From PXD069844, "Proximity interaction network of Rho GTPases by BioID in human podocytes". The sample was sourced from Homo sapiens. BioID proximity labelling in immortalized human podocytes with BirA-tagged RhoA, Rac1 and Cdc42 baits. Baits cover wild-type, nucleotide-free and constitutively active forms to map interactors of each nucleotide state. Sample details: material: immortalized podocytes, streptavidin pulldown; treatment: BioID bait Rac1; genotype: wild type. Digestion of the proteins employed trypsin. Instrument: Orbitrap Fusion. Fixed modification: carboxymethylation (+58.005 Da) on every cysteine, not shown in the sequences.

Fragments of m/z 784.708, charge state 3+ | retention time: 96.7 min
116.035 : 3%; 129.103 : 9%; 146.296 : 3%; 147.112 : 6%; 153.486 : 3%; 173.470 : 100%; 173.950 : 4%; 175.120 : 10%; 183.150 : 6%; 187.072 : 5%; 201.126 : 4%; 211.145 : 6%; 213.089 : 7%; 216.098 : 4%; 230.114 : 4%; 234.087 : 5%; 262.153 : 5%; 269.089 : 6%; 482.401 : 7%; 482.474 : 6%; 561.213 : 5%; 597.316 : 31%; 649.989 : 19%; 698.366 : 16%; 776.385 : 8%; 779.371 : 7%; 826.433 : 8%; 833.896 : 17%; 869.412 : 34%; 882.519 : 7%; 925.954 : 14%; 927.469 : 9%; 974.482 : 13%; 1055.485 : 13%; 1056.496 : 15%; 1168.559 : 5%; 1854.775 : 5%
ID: (pyro)-QPISCVKEEIQETQTPTHSR
Confidence in the match: high
Competing matches: -
Mods: cyclisation to pyroglutamate on the N-terminus | Molecular formula: C98H158N28O37S | Matched intensity: 40% | Backbone bonds with an ion: 9 of 19 | Protein: MKI67 FHA domain-interacting nucleolar phosphoprotein (NIFK, Q9BYG3) | Order not shown by the fragments: Q1-E9, P16-H18
Peak labels:
175.120	y1
262.153	y2
597.316	y5
698.366	y6
779.371	b7-H2O
826.433	y7
833.896	y14-NH3++
869.412	b15-H2O++
927.469	y8
1055.485	b9
1056.496	y9
1168.559	b10